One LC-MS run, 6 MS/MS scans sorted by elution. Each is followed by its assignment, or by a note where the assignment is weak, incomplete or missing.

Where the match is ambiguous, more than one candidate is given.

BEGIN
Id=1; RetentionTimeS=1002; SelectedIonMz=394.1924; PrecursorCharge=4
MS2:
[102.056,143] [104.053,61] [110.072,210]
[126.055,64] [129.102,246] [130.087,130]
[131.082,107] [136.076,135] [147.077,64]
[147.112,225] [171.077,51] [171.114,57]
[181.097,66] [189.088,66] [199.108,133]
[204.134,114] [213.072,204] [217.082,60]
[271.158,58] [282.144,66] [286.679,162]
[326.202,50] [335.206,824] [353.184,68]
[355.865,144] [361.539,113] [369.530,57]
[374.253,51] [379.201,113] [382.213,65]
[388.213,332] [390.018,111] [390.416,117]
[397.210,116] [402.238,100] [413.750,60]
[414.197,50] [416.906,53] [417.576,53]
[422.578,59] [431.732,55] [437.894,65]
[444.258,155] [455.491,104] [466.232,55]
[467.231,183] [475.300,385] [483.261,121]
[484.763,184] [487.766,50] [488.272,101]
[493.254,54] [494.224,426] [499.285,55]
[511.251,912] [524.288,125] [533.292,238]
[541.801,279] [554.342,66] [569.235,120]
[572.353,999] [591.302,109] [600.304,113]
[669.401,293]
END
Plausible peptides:
* ASSEEEDHSRVLSK [0.55]
* other [0.45]
Ions assigned: imm(E) = 102.056 | imm(H) = 110.072 | y1-H2O = 129.102 | y1-NH3 = 130.087 | a2 = 131.082 | y1 = 147.112 | y7^2 = 413.750 | y10-H2O^2 = 591.302 | y10^2 = 600.304

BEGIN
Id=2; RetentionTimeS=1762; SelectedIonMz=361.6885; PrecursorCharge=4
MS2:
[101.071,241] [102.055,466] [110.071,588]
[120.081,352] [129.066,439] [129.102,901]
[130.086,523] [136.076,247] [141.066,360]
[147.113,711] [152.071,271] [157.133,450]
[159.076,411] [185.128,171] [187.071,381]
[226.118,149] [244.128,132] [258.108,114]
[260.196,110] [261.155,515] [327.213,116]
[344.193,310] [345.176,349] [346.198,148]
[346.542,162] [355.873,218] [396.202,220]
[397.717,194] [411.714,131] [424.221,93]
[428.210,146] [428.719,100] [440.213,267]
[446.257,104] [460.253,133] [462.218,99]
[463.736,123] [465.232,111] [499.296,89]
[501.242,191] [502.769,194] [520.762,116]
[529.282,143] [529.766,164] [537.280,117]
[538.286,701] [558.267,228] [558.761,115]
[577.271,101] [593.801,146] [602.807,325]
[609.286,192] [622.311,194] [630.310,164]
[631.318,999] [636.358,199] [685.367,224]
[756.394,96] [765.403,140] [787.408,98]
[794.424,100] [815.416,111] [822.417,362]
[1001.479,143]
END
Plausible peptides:
* RLGCGPRDAEEIK [0.70]
* other [0.30]
Ions assigned: imm(E) = 102.055 | y1-H2O = 129.102 | y1-NH3 = 130.086 | y1 = 147.113 | b5^2 = 244.128 | y2 = 260.196 | b3 = 327.213 | b8^2 = 428.210 | b9^2 = 463.736

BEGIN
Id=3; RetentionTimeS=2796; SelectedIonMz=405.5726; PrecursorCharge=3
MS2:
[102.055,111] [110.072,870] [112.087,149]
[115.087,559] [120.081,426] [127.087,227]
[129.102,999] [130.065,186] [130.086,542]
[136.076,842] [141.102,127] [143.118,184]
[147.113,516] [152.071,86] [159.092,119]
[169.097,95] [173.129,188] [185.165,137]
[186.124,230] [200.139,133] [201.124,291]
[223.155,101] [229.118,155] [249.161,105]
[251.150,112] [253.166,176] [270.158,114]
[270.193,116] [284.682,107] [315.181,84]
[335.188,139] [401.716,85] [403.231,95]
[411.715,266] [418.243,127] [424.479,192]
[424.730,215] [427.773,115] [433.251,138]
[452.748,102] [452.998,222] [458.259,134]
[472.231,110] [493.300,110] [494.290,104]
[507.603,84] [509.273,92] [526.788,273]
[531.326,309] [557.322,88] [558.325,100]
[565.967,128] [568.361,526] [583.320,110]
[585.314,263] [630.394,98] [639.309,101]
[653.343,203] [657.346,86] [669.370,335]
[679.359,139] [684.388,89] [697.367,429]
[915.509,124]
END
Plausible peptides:
* ERWLVIDRK [0.80]
* other [0.20]
Ions assigned: a1 = 102.055 | imm(R-NH3) = 112.087 | y1-H2O = 129.102 | y1-NH3 = 130.086 | y1 = 147.113 | imm(W) = 159.092 | y3 = 418.243 | b3 = 472.231 | y4 = 531.326 | a4 = 557.322 | b4 = 585.314 | y5 = 630.394 | b5 = 684.388

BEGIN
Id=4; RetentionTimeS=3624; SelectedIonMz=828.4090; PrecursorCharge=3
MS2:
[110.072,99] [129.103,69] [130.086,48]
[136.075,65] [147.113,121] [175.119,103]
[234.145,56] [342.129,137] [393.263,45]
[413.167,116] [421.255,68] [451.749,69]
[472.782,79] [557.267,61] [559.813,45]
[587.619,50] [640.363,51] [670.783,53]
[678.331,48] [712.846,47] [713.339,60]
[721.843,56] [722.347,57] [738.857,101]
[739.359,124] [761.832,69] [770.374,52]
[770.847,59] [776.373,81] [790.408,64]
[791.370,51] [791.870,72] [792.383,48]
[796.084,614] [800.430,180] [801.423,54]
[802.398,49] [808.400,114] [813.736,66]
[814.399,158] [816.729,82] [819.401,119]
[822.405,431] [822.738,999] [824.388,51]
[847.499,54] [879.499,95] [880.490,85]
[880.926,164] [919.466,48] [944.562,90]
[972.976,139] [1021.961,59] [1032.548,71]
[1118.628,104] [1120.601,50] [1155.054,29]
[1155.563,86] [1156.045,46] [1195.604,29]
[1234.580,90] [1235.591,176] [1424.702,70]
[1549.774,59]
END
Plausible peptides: no reliable match

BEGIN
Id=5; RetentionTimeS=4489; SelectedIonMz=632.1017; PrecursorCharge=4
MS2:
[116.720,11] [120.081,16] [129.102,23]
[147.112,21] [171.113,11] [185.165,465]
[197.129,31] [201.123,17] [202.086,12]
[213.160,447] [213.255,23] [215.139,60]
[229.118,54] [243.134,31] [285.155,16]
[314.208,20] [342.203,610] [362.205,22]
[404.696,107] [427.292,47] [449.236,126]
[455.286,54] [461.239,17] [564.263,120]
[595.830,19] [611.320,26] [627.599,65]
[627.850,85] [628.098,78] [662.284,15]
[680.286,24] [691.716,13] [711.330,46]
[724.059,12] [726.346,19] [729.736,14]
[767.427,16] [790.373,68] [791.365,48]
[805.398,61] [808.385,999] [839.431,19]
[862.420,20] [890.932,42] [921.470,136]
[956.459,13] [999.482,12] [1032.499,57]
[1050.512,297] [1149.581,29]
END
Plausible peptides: unassigned

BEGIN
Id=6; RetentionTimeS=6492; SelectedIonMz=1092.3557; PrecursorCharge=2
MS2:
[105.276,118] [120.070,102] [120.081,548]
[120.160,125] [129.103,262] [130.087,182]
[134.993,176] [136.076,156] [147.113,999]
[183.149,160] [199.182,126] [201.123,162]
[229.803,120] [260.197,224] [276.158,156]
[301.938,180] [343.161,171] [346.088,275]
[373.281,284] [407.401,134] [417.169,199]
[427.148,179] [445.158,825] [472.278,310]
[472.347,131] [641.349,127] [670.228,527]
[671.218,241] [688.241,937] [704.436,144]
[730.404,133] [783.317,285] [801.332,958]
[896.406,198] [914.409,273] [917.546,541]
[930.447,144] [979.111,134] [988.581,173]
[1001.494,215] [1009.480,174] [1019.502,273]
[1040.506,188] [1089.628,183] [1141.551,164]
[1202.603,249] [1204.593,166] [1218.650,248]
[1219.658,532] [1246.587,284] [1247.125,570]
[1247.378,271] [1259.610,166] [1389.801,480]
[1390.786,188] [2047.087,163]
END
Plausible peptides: not identified

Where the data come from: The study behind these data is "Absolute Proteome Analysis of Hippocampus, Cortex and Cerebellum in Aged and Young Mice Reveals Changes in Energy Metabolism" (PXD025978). Sample origin: Mus musculus. Protein digestion was performed with trypsin. Which instrument and fragmentation? Q Exactive HF and HCD.